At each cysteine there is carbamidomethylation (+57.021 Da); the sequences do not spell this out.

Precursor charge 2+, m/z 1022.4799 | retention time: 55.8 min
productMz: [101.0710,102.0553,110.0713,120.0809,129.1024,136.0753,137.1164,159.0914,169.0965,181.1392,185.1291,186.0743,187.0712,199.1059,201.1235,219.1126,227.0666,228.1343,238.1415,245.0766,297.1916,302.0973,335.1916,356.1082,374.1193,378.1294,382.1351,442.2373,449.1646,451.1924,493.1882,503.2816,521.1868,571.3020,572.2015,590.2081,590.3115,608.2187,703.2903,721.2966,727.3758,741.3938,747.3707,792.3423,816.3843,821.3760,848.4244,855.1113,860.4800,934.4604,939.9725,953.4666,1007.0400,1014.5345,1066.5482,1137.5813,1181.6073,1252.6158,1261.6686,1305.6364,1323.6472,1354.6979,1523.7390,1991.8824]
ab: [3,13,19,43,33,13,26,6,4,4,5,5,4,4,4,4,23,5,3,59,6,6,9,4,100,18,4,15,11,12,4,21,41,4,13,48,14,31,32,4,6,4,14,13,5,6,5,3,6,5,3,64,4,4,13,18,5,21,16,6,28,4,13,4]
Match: (+42.01)-SDEFSLADALPEHSPAKTS (very high)
Modified residues: acetylation on the N-terminus; Mass error: +1.0 ppm; Explained intensity: 70%; Backbone bonds with an ion: 13 of 18; From protein: MAPK-interacting and spindle-stabilizing protein-like (MAPK1IP1L, Q8NDC0); Position in protein: 2-20; Species: Homo sapiens; Neutral mass: 2042.945 Da; Order not shown by the fragments: S1-D2, P11-E12, P15-A16, K17-S19
Peaks accounted for:
y_3: 335.19
y_5: 503.28
y_6: 590.31
y_7: 727.38
y_9: 953.47
y_10: 1066.55
y_11: 1137.58
y_12: 1252.62
y_13: 1323.65
b_2: 245.08
b_3: 374.12
b_4: 521.19
b_5: 608.22
b_6: 721.30
b_7: 792.34
y_13-H2O: 1305.64
b_2-H2O: 227.07
b_3-H2O: 356.11
b_5-H2O: 590.21
b_6-H2O: 703.29
a_1: 102.06
a_4: 493.19
internal-PA: 169.10
internal-LA: 185.13
internal-AD: 187.07
internal-SL: 201.12
internal-PAK: 297.19
internal-PEHS: 451.19
H immonium: 110.07
F immonium: 120.08

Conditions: Sample organism: Homo sapiens. The sample: strain: MCF-7; material: cell lysate; method: SILAC, Q Exactive; silac pair: MCF-7 vs MCF-7 control. The peptide ions were fragmented by HCD.